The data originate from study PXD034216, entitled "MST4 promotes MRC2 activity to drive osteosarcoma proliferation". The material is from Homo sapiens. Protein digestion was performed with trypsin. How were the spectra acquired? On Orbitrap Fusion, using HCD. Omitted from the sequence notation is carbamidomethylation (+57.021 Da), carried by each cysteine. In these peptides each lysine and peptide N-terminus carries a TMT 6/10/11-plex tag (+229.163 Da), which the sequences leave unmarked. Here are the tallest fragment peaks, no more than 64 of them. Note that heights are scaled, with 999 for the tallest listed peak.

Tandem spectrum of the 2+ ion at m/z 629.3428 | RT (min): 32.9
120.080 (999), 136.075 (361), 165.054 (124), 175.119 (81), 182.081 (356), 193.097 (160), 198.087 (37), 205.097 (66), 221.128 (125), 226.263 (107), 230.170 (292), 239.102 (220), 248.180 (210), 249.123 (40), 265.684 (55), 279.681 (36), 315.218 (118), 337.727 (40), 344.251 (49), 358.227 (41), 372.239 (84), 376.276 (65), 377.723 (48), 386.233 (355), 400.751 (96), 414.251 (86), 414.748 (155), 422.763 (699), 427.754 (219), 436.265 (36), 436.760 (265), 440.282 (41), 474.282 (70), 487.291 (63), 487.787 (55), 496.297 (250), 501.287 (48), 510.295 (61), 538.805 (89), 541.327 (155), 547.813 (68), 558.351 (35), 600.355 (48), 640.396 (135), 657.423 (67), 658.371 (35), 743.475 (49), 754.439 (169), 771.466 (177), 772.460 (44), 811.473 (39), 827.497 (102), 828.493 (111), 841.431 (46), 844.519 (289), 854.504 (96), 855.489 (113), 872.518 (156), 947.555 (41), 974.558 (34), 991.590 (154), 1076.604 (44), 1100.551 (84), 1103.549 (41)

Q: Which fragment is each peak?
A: 182.081: y1 +Y; 239.102: y2 +G; 558.351: b3 +RAT; 657.423: b4 +V; 771.466: b5 +N; 386.233: b5^2; 872.518: b6 +T; 436.760: b6^2; 510.295: b7^2 +F; 1076.604: b8 +G; 538.805: b8^2; 440.282: b2-17; 541.327: b3-17; 640.396: b4-17; 754.439: b5-17; 377.723: b5-17^2; 854.504: b6-18; 855.489: b6-17; 427.754: b6-18^2; 501.287: b7-18^2; 743.475: a5; 844.519: a6; 205.097: internal FG; 221.128: internal TF-28; 249.123: internal TF; 120.080: imm F; 136.075: imm Y; 230.170: whole tag

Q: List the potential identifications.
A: RATVNTFGY
How sure: secure

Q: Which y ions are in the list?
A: y1 and y2.

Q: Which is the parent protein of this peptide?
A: Splicing factor 3B subunit 1 (SF3B1, O75533), residues 1075 to 1083.